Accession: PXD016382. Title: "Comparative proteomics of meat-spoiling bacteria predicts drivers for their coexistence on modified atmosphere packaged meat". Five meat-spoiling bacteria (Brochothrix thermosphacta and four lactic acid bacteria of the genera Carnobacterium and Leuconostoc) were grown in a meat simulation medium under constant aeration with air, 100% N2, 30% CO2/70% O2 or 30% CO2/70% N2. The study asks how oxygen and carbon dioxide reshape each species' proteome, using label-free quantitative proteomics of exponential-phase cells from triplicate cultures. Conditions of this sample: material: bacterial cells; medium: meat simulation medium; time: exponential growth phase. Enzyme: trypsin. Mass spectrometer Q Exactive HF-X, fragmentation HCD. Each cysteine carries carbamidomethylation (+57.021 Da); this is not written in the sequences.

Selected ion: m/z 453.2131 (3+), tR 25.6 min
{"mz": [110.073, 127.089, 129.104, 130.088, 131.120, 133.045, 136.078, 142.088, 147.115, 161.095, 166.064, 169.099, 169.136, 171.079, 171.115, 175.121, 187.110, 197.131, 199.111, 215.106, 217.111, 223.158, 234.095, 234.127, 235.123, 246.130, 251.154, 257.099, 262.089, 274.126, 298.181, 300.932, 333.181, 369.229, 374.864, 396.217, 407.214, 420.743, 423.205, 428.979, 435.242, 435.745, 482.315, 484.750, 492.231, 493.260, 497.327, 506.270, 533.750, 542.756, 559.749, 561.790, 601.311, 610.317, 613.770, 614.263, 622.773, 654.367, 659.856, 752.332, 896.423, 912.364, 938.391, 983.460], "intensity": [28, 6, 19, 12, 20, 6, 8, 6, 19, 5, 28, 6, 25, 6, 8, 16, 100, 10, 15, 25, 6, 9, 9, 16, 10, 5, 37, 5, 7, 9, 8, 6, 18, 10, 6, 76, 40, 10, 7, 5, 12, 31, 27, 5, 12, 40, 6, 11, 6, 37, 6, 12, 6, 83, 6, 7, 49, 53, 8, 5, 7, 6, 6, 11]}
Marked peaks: y1 (147.115), y3 (333.181), y7 (896.423), y8 (983.460), y8++ (492.231), y9++ (542.756), y10++ (622.773), b2 (274.126), y1-H2O (129.104), y1-NH3 (130.088), y9-H2O++ (533.750), y10-H2O++ (613.770), y10-NH3++ (614.263), a2 (246.130), imm. C(cam) (133.045), imm. Y (136.078)
Matches:
#1 ICTSYERN[+0.9840]GEK (fairly confident, 95%)
Theoretical neutral mass: 1356.5980 Da
Explained intensity: 21%
Bonds covered: 6 of 10
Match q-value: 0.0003
Protein match: Adenylosuccinate synthetase (purA, A0AAW9K7M9)
Residues whose order the peaks leave open: Y5-N8, G9-E10